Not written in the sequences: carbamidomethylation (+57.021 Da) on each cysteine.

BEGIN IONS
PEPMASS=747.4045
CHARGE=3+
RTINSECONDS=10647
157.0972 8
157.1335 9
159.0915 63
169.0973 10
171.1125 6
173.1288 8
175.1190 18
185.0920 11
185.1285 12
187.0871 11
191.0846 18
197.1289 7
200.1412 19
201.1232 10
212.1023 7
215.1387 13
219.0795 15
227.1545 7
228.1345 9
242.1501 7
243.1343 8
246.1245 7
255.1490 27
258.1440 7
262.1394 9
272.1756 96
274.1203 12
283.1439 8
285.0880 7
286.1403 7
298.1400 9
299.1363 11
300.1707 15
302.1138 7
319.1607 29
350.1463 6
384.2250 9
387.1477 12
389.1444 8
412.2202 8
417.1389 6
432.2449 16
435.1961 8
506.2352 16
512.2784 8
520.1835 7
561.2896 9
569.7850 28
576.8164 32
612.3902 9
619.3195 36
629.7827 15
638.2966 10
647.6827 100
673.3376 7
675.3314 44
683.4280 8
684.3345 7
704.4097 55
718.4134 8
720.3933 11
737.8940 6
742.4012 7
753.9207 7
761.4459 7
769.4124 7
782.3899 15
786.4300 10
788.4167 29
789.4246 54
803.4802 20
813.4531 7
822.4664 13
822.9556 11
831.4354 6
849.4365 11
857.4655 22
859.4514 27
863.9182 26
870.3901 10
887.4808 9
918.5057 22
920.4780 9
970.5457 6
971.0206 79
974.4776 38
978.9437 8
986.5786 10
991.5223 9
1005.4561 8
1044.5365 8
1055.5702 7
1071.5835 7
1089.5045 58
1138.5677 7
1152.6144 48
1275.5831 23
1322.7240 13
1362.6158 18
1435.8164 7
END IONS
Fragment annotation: {"Imm-W": 159.0915, "y1": 175.1190, "int(AIG)": 242.1501, "a2": 272.1756, "int(PAE)": 298.1400, "b2": 300.1707, "int(PHD)": 350.1463, "int(PAEHA)": 506.2352, "y10 2+": 576.8164, "int(PAEHAI)": 619.3195, "y18 3+": 647.6827, "y6": 704.4097, "y13 2+": 718.4134, "y14 2+": 753.9207, "y7": 803.4802, "y15-H2O 2+": 813.4531, "y15 2+": 822.4664, "y8": 918.5057, "y18 2+": 971.0206, "y9": 1055.5702, "y10": 1152.6144, "b12": 1322.7240, "y13": 1435.8164}
Interpretation: WIPAEHAIGIPHDVPVLGYR
Match probability: 0.99
Runners-up: none close
Modified residues: none
Chemical formula: C106H158N28O26
Calculated mass: 2239.1902 Da
Precursor mass error: +0.7 ppm
Backbone bonds with an ion: 10 of 19

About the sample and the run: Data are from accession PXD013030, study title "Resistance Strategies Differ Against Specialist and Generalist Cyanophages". Sample conditions: organism: Synechococcus; treatment: cyanophage infection. enzyme=trypsin. Acquired on Q Exactive with HCD.